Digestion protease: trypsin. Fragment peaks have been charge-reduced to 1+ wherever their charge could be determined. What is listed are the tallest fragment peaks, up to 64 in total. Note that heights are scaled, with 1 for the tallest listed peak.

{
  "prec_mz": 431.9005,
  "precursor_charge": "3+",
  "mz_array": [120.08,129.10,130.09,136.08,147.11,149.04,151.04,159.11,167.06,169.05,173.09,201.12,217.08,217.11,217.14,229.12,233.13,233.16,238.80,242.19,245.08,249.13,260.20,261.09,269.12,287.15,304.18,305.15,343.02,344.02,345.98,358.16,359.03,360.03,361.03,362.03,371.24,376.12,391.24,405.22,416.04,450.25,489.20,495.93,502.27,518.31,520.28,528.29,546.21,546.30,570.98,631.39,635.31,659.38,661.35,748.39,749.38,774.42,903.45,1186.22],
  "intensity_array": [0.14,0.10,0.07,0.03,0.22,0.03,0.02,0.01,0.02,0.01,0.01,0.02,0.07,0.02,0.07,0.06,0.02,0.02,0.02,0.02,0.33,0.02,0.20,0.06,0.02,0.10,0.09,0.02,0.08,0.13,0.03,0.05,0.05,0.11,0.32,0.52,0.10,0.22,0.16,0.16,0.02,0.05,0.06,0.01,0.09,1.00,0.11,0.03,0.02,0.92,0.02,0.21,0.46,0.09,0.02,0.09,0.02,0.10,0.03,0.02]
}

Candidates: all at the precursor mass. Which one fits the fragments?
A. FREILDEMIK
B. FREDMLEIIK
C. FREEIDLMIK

A - FREILDEMIK. Per candidate, the matched b and y ions number 12 for A, 4 for B and 6 for C.

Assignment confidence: 0.99
Annotated peaks:
120.08  imm(F)
129.10  y1-H2O
130.09  y1-NH3
147.11  y1
201.12  internal LD-CO
217.08  internal DE-CO
217.11  b3++
229.12  internal LD
242.19  y2-H2O
245.08  internal DE
260.20  y2
261.09  internal EM
287.15  b2-NH3
304.18  b2
358.16  internal LDE
376.12  internal DEM
391.24  y3
405.22  a3
489.20  internal LDEM
502.27  y4-H2O
518.31  a4
520.28  y4
528.29  b4-H2O
546.30  b4
631.39  a5
635.31  y5
659.38  b5
748.39  y6
774.42  b6
903.45  b7